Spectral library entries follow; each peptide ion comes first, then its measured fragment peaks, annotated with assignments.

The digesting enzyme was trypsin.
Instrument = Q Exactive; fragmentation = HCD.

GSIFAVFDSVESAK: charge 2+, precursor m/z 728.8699
1245.561, 11.6 / 1199.591, 19.5 [y11] / 1052.528, 47.3 [y10] / 981.491, 54.0 [y9] /
882.422, 100.0 [y8] / 843.408, 8.5 / 803.479, 11.8 / 735.353, 51.7 [y7] /
676.419, 21.7 / 620.325, 41.3 [y6] / 577.346, 11.9 / 544.314, 72.1 /
533.299, 13.1 [y5] / 494.266, 17.3 / 476.253, 9.8 [b5] / 458.240, 17.5 [b5-H2O] /
448.256, 12.3 [a5] / 434.224, 14.5 [y4] / 430.256, 8.3 / 407.241, 9.7 /
379.237, 9.9 / 345.156, 12.9 / 308.171, 10.8 / 305.182, 13.3 [y3] /
294.147, 10.7 / 266.151, 10.0 / 258.145, 23.4 [b3] / 245.113, 11.6 /
240.134, 47.0 [b3-H2O] / 237.136, 10.9 / 219.113, 18.4 [int FA] / 201.123, 12.6 [y2-NH3] /
185.165, 10.8 / 175.119, 12.5 / 173.129, 15.3 / 147.113, 14.3 [y1] /
136.076, 15.4 / 129.103, 26.3 [y1-H2O] / 120.081, 46.3 [imm. F] / 110.072, 23.2
Match confidence: very strong, 99%

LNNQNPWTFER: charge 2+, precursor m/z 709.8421
1316.571, 12.5 / 1191.556, 17.5 [y9] / 1173.520, 18.4 / 1078.563, 9.8 /
1077.514, 13.4 [y8] / 1044.479, 19.1 / 971.420, 12.9 / 949.447, 36.0 [y7] /
948.544, 9.6 / 881.411, 21.6 / 850.494, 8.7 / 849.478, 23.2 /
848.447, 15.7 / 835.411, 100.0 [y6] / 803.856, 9.4 / 738.349, 17.1 [y5] /
734.343, 16.8 / 622.358, 12.8 / 619.317, 16.7 / 552.276, 13.5 [y4] /
537.292, 10.7 / 451.229, 11.3 [y3] / 414.215, 43.2 / 376.187, 9.9 /
341.114, 13.2 / 267.119, 9.1 / 251.151, 45.7 / 247.144, 16.5 /
243.108, 12.9 / 228.135, 21.4 [b2] / 219.149, 20.1 / 187.144, 10.9 /
186.088, 27.7 / 185.128, 10.0 / 175.119, 22.3 [y1] / 157.134, 25.4 /
136.076, 22.4 / 120.081, 22.8 [imm. F] / 119.050, 11.7 / 110.072, 13.4
Match confidence: very strong, 99%